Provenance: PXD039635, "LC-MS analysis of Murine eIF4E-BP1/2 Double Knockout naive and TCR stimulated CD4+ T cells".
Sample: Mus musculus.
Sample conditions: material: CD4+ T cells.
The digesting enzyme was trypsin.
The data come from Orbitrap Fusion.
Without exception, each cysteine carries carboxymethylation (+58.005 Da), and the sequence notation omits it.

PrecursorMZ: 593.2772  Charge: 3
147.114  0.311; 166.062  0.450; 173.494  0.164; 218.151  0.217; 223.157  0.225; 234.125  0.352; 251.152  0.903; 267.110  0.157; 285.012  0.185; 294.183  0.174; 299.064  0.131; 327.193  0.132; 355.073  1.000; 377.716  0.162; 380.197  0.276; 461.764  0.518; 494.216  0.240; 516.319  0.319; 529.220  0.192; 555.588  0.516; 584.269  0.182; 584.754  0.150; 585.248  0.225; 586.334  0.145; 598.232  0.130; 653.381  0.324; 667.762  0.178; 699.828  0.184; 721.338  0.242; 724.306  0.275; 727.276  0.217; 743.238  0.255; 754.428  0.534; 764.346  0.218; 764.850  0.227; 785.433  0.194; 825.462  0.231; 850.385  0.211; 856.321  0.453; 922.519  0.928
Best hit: IHEGCEEPATHNALAK (prob. 0.99)
Elemental formula: C74H116N22O27S; Monoisotopic mass: 1776.8101 Da; Precursor mass error: -0.2 ppm; Explained intensity: 61%; Bonds covered: 13 of 15
Peaks accounted for: 147.114 [y1+]; 218.151 [y2+]; 223.157 [a2+]; 251.152 [b2+]; 267.110 [internal HE]; 327.193 [y6++]; 377.716 [y7++]; 380.197 [b3+]; 461.764 [y9++]; 516.319 [y5+]; 555.588 [y15+++]; 598.232 [b5+]; 653.381 [y6+]; 699.828 [y13++]; 724.306 [b13++]; 727.276 [b6+]; 754.428 [y7+]; 764.346 [y14++]; 764.850 [y14++ M+1]; 825.462 [y8+]; 856.321 [b7+]; 922.519 [y9+]